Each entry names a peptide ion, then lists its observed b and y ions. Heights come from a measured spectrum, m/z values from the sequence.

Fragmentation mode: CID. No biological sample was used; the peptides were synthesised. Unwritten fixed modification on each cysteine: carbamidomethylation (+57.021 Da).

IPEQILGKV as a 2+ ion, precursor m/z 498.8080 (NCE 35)
211.144/2 "b2" | 246.181/1 "y2" | 303.203/7 "y3" | 340.187/2 "b3" | 416.287/6 "y4"
440.269/5 "b8++" | 442.266/100 "y8++" | 468.245/6 "b4" | 529.371/3 "y5" | 581.329/10 "b5"
657.429/4 "y6" | 694.413/11 "b6" | 751.435/8 "b7" | 786.472/9 "y7" | 879.530/4 "b8"
883.525/14 "y8"

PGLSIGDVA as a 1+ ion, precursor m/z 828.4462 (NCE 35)
268.166/4 "b3" | 355.198/12 "b4" | 468.282/13 "b5" | 474.256/7 "y5" | 525.303/13 "b6"
561.288/7 "y6" | 640.330/100 "b7" | 674.372/3 "y7" | 739.398/65 "b8"

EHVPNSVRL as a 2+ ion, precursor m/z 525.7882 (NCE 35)
267.109/18 "b2" | 288.203/3 "y2" | 366.177/45 "b3" | 392.737/2 "y7++" | 460.241/3 "b8++"
461.267/2 "y8++" | 685.399/100 "y6" | 784.468/20 "y7"